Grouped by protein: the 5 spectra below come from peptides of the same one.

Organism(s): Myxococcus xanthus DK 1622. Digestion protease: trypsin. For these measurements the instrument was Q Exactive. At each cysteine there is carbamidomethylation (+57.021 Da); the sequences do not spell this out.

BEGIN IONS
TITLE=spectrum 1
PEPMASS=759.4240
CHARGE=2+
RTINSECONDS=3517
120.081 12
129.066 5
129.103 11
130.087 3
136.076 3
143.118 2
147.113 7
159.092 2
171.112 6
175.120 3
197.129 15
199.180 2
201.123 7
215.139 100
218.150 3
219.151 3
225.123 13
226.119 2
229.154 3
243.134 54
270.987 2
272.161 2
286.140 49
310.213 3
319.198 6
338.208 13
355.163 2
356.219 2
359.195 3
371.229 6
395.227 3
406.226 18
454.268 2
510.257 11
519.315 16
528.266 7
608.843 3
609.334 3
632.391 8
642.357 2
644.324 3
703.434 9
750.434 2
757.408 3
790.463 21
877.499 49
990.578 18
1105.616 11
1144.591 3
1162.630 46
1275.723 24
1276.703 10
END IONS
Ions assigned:
* 147.113 = y1
* 218.150 = y2
* 319.198 = y3
* 406.226 = y4
* 519.315 = y5
* 632.391 = y6
* 703.434 = y7
* 790.463 = y8
* 877.499 = y9
* 990.578 = y10
* 1105.616 = y11
* 1162.630 = y12
* 1275.723 = y13
* 243.134 = b2
* 356.219 = b3
* 528.266 = b5
* 129.103 = y1-H2O
* 130.087 = y1-NH3
* 201.123 = y2-NH3
* 225.123 = b2-H2O
* 338.208 = b3-H2O
* 395.227 = b4-H2O
* 510.257 = b5-H2O
* 215.139 = a2
* 143.118 = int LG-CO
* 171.112 = int LG
* 272.161 = int SAI
* 286.140 = int LGD
* 359.195 = int LSSA
Candidates: {"EILGDLSSAILSTAK": 0.99}

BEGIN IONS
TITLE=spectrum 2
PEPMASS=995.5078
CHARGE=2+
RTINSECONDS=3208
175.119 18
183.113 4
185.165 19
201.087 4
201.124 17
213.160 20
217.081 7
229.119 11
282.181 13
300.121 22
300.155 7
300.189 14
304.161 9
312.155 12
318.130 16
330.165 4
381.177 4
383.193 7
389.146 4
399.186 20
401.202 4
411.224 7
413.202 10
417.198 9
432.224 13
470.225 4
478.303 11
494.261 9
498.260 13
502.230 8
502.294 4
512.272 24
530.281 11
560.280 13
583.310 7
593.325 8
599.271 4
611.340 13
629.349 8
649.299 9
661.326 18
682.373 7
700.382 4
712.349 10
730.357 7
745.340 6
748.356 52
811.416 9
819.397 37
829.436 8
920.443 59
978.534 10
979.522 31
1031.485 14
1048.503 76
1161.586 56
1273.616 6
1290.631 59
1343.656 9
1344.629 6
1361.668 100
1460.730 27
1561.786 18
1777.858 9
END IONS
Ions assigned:
* 175.119 = y1
* 304.161 = y2
* 432.224 = y3
* 560.280 = y4
* 661.326 = y5
* 748.356 = y6
* 819.397 = y7
* 920.443 = y8
* 1048.503 = y9
* 1161.586 = y10
* 1290.631 = y11
* 1361.668 = y12
* 1460.730 = y13
* 1561.786 = y14
* 1777.858 = y16
* 213.160 = b2
* 300.189 = b3
* 530.281 = b5
* 629.349 = b6
* 700.382 = b7
* 829.436 = b8
* 730.357 = y6-H2O
* 1031.485 = y9-NH3
* 1273.616 = y11-NH3
* 1343.656 = y12-H2O
* 1344.629 = y12-NH3
* 282.181 = b3-H2O
* 411.224 = b4-H2O
* 512.272 = b5-H2O
* 611.340 = b6-H2O
* 682.373 = b7-H2O
* 811.416 = b8-H2O
* 185.165 = a2
* 183.113 = int LS-H2O
* 201.087 = int AE
* 201.124 = int LS
* 217.081 = int SE
* 300.121 = int SET-H2O
* 300.155 = int VAE
* 312.155 = int LSE-H2O
* 318.130 = int SET
* 330.165 = int LSE
* 401.202 = int ETVA
* 417.198 = int SETV
Candidates: {"VLSETVAELQTASTQQER": 0.99}

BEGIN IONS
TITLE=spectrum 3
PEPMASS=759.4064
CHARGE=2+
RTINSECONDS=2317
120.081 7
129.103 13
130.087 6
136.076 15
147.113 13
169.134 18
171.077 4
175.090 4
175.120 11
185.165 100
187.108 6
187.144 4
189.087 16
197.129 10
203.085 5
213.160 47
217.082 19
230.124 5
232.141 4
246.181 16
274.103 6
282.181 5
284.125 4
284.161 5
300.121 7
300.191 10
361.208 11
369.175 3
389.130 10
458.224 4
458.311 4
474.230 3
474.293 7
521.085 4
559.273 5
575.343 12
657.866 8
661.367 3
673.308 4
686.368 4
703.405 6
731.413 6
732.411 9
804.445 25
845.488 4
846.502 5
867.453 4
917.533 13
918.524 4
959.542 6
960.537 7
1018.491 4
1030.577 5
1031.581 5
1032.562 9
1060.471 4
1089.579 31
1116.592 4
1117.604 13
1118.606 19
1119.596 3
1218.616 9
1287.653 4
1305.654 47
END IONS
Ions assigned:
* 147.113 = y1
* 246.181 = y2
* 361.208 = y3
* 474.293 = y4
* 575.343 = y5
* 703.405 = y6
* 804.445 = y7
* 917.533 = y8
* 1032.562 = y9
* 1089.579 = y10
* 1218.616 = y11
* 1305.654 = y12
* 213.160 = b2
* 300.191 = b3
* 129.103 = y1-H2O
* 130.087 = y1-NH3
* 686.368 = y6-NH3
* 1287.653 = y12-H2O
* 282.181 = b3-H2O
* 185.165 = a2
* 187.108 = int VS
* 189.087 = int SE-CO
* 217.082 = int SE
* 274.103 = int SEG
* 389.130 = int SEGD
* 458.224 = int DLTQ
Candidates: {"LVSEGDLTQTLDVK": 0.99}

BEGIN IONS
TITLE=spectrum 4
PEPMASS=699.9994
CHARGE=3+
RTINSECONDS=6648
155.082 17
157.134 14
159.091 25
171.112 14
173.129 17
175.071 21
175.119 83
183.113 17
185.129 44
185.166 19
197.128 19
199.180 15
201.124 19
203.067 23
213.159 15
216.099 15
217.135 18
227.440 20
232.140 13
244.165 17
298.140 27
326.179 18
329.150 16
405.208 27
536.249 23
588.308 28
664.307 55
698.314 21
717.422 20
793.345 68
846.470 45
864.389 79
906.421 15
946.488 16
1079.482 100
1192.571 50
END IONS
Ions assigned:
* 175.119 = y1
* 405.208 = y3
* 536.249 = y4
* 664.307 = y5
* 864.389 = y7
* 1079.482 = y9
* 1192.571 = y10
* 203.067 = b2
* 793.345 = b8
* 906.421 = b9
* 298.140 = b3-H2O
* 175.071 = a2
* 171.112 = int LG
* 173.129 = int SL-CO
* 183.113 = int SL-H2O
* 201.124 = int SL
* 216.099 = int SQ
Candidates: {"DSLGGFSEILSQAEQMTER": 0.99}

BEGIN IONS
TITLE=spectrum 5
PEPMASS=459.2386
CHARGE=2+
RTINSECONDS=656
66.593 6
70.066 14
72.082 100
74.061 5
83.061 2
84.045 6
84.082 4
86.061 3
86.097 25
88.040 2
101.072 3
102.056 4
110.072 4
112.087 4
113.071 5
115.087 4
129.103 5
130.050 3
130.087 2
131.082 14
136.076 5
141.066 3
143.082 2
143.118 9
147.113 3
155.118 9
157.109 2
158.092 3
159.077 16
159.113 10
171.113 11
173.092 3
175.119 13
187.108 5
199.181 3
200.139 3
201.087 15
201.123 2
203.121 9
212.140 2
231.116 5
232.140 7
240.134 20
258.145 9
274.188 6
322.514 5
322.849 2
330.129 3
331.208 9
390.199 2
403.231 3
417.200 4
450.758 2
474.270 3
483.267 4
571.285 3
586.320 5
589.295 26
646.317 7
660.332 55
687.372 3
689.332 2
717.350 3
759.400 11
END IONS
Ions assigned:
* 175.119 = y1
* 232.140 = y2
* 331.208 = y3
* 589.295 = y5
* 660.332 = y6
* 759.400 = y7
* 159.077 = b2
* 258.145 = b3
* 157.109 = y1-H2O
* 158.092 = y1-NH3
* 571.285 = y5-H2O
* 141.066 = b2-H2O
* 240.134 = b3-H2O
* 131.082 = a2
* 143.118 = int VA-CO
* 159.113 = int SV-CO
* 171.113 = int VA
* 173.092 = int AE-CO
* 187.108 = int SV
* 201.087 = int AE
* 330.129 = int AEE
* 72.082 = imm(V)
* 84.045 = imm(E-H2O)
* 102.056 = imm(E)
* 112.087 = imm(R-NH3)
Candidates: {"ASVAEEVGR": 0.99}

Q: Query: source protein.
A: Methyl-accepting chemotaxis protein (MXAN_0878, Q1DDY4).

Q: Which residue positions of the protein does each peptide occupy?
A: LVSEGDLTQTLDVK (316-329), VLSETVAELQTASTQQER (362-379), ASVAEEVGR (416-424), DSLGGFSEILSQAEQMTER (432-450), EILGDLSSAILSTAK (519-533).

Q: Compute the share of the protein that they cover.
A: Together they cover 75 out of 631 residues (12%).